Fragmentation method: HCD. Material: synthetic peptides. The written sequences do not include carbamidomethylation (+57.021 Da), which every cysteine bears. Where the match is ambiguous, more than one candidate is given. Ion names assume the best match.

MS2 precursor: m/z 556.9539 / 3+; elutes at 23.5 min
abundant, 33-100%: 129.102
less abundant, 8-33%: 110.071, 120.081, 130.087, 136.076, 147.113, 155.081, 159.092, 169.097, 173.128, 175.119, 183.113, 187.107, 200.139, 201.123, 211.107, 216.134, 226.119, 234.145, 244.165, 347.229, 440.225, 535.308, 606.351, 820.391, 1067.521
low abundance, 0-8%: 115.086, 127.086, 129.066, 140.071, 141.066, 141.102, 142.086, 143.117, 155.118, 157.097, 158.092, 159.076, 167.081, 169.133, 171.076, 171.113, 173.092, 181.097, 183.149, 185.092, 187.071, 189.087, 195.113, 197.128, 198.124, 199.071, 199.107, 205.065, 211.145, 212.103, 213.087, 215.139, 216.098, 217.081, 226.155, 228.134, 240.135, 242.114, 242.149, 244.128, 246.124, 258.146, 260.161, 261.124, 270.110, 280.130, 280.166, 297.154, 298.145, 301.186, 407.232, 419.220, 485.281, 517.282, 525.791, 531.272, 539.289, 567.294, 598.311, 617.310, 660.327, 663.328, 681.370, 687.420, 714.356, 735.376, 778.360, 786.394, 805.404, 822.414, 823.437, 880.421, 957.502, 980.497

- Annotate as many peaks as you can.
  y1 +K at 147.113 | y2 +S at 234.145 | y3 +I at 347.229 | y5 +ST at 535.308 | y6 +A at 606.351 | y8 +SE at 822.414 | y10 +SA at 980.497 | y11 +S at 1067.521 | y12(2+) +K at 598.311 | b2 +LS at 201.123 | y1-18 at 129.102 | y1-17 at 130.087 | y2-18 at 216.134 | b2-18 at 183.113 | a2 at 173.128 | a3 at 260.161 | imm(W) at 159.092

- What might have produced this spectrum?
  LSSWKSSASEASTISK
Estimated confidence: 0.99
Also possible: n/a

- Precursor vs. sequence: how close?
  m/z calculated: 556.9528. Resulting error: +1.9 ppm.

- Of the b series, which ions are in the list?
  b2.

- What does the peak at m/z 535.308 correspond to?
  The signal at m/z 535.308 corresponds to y5, namely the last 5 residues (STISK), charge 1+.